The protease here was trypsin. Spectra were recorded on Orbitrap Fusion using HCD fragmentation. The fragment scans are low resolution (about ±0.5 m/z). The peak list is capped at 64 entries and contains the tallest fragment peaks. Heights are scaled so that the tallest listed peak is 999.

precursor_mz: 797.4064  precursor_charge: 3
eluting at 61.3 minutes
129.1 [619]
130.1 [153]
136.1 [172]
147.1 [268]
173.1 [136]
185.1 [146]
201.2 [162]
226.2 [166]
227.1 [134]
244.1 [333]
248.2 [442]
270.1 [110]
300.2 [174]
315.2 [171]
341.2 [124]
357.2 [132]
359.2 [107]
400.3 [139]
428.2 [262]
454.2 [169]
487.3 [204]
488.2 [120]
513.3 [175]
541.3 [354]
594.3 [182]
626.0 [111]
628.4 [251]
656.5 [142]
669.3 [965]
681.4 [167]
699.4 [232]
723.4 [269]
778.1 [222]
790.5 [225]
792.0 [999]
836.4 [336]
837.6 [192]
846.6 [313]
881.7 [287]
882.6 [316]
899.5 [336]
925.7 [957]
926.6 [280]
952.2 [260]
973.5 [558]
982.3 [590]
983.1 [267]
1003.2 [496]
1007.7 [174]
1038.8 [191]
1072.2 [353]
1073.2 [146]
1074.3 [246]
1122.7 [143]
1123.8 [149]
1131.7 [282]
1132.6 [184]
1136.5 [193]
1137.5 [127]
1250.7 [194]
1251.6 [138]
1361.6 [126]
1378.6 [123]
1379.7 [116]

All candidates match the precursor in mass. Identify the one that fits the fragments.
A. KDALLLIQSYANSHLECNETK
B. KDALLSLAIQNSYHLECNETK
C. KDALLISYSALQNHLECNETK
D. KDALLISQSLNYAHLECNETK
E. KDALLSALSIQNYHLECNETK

E, peptide KDALLSALSIQNYHLECNETK.

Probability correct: 99%
Identified fragments:
m/z 925.7: y16++
m/z 129.1: y1-H2O
m/z 982.3: y17++
m/z 973.5: y8
m/z 248.2: y2
m/z 541.3: b5
m/z 1072.2: b19++
m/z 836.4: y7
m/z 899.5: b9 or b16++
m/z 244.1: b2
m/z 846.6: y14++
m/z 1131.7: y20++
m/z 723.4: y6
m/z 147.1: y1
m/z 428.2: b4
m/z 628.4: b6
m/z 1074.3: y19++
m/z 699.4: b7
m/z 778.1: b14++
m/z 487.3: y8++
m/z 1250.7: y10
m/z 1136.5: y9
m/z 837.6: y7 isotope
m/z 1038.8: y18++
m/z 594.3: y5
m/z 1007.7: b18++
m/z 136.1: imm(Y)
m/z 315.2: b3
m/z 226.2: b2-H2O
m/z 1122.7: b20++ or y20-H2O++
m/z 400.3: a4
m/z 1251.6: y10 isotope
m/z 1137.5: y9 isotope
m/z 1361.6: y11-NH3
m/z 1378.6: y11
m/z 1379.7: y11 isotope
m/z 626.0: y10++
m/z 359.2: y3-H2O